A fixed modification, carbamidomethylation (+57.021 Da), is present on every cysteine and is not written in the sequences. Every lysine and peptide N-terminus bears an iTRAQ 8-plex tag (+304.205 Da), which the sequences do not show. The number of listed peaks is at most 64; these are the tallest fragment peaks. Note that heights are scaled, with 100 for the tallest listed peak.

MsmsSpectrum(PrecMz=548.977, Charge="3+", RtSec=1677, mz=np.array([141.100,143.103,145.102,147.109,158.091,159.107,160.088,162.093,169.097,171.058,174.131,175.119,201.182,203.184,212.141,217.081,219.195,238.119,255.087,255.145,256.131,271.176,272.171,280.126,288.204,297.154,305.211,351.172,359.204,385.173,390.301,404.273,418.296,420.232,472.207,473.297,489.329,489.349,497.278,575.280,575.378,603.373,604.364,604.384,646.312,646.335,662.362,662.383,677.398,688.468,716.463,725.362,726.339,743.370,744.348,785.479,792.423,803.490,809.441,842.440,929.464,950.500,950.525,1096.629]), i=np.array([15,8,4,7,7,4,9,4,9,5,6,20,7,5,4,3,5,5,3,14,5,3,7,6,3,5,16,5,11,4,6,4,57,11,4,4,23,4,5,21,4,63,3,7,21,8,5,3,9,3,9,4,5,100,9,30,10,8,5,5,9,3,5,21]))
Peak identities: y1 +R = 175.119, y2 +P = 272.171, y3 +S = 359.204, y5 +SE = 575.280, y6 +A = 646.312, y7 +P = 743.370, y8 +V = 842.440, y9 +S = 929.464, b1 +L = 418.296, b2 +A = 489.329, b3 +N = 603.373, b4 +I = 716.463, b5 +S = 803.490, y1-NH3 = 158.091, y2-NH3 = 255.145, y7-H2O = 725.362, y7-NH3 = 726.339, b5-H2O = 785.479, a1 = 390.301, a3 = 575.378, a4 = 688.468, PA internal = 169.097, SE internal = 217.081, PAS-H2O internal = 238.119, PAS internal = 256.131, PASE internal = 385.173, intact tag = 305.211
Likeliest peptide: LANISVPASESPR
Confidence in the match: near certain
Lower-ranked matches: none close
PTMs: only the fixed ones
Molecular formula: C64[13C]7H121N20[15N]O23
Calculated mass: 1643.9149 Da
Bonds covered: 11 of 12
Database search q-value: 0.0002
Observed mass: 1643.909 Da
Order not shown by the fragments: S9-E10

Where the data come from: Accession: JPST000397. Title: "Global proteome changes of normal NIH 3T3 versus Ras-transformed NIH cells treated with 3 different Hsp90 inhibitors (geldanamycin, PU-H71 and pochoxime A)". Species: Mus musculus. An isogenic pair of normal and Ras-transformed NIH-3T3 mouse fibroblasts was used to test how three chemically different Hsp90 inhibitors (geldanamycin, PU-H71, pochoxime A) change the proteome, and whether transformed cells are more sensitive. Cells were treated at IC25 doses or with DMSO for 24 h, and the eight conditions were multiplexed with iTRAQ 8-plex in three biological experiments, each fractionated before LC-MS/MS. Experimental condition: material: cultured fibroblast cells; time: 24 h treatment; medium: DMEM with 10% fetal bovine serum; mixed in run: normal NIH-3T3 and Ras-transformed NIH-3T3 cells treated with vehicle (DMSO), geldanamycin, PU-H71 or pochoxime A. Enzymatic digestion was performed using trypsin. Acquired on TripleTOF 5600.